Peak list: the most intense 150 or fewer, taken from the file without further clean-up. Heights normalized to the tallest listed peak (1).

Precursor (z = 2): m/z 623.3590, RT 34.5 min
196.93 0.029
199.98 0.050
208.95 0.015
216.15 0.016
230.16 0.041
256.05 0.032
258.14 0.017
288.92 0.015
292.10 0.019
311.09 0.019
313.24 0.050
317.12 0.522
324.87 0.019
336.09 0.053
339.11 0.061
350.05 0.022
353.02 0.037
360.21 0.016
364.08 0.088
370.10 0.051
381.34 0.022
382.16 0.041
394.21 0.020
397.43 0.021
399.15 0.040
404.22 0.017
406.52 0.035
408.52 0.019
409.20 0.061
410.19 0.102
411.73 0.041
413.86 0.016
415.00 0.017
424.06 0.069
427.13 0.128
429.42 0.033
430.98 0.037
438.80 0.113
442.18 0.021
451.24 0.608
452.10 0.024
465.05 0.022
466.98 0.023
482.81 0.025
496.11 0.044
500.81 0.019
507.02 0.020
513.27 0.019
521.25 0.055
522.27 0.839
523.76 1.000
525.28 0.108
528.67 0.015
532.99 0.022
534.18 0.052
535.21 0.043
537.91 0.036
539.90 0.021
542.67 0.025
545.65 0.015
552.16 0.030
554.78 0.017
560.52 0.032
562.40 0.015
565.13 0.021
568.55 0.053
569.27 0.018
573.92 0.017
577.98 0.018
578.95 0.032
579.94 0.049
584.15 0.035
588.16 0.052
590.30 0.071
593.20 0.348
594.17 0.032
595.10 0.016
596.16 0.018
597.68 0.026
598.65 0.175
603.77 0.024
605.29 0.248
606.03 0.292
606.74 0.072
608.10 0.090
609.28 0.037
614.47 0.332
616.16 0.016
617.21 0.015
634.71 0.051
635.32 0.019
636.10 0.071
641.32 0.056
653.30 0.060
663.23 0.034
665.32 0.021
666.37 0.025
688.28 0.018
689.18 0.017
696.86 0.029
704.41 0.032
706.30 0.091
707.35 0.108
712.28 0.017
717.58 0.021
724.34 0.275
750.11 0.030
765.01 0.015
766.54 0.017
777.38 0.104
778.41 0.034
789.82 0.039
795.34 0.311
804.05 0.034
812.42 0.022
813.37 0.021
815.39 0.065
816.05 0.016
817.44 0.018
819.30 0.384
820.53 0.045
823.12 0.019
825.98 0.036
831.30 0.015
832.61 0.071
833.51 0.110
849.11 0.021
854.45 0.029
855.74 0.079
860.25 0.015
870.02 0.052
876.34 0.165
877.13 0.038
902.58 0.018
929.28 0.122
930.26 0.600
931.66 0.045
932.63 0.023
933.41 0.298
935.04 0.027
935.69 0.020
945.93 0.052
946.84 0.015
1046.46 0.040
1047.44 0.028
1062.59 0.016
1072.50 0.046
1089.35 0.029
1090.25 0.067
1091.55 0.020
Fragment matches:
ion	m/z
y1	451.24
y2	522.27
y3	593.20
y5	819.30
y6	876.34
y6²⁺	438.80
y7	933.41
y8	1046.46
y8²⁺	523.76
b2	199.98
b4	370.10
b5	427.13
b7	653.30
b8	724.34
b9	795.34
b4-NH3	353.02
b5-H2O	409.20
b8-H2O	706.30
b9-H2O	777.38
y5²⁺ or b5-NH3	410.19
parent-H2O²⁺	614.47
y1 iso1	452.10
y3 iso1	594.17
b9-H2O iso1	778.41
y8 iso1	1047.44
Rank 1: AQLGGPEAAK(+304.21) - almost certain, 99%
PTMs: a TMTpro tag on K10; Cleavages seen: 7 of 9; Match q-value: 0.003; Protein match: Heat shock protein beta-1 (HSPB1, P04792); Organism: Homo sapiens; Residues the ladder does not order: A1-Q2, P6-E7

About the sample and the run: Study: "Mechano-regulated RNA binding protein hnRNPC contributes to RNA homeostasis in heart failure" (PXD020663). Sample source (organism): Homo sapiens. Protease used: trypsin. The instrument was Orbitrap Fusion Lumos, and the fragmentation method was CID. Fragment m/z values are accurate only to about 0.5.